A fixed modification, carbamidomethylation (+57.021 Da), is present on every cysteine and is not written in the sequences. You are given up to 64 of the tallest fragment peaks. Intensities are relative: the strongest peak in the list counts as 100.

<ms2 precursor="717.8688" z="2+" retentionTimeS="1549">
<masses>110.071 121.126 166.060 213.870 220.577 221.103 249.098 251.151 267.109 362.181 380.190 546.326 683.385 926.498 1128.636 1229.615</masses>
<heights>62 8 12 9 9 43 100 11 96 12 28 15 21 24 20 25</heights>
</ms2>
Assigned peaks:
mz,ion
546.33,y5
683.39,y6
267.11,b2
380.19,b3
249.10,b2-H2O
362.18,b3-H2O
251.15,internal-HL
110.07,Imm-H
Likeliest peptide: EHLEATAHALNTK (prob. 0.90)
Modified residues: none
Chemical formula: C61H99N19O21
Precursor mass error: -2.3 ppm
Intensity explained: 69%
Backbone bonds with an ion: 4 of 12
Stretches of unproven order: E1-H2, E4-A7, A9-K13

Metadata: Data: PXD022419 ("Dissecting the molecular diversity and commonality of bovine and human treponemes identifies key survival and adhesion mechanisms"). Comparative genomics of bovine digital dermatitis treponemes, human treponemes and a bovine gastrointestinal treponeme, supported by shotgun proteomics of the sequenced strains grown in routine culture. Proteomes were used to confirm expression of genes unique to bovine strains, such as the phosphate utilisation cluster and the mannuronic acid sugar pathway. Sample details: material: cell pellet. Protein digestion was performed with trypsin. Acquired on Q Exactive.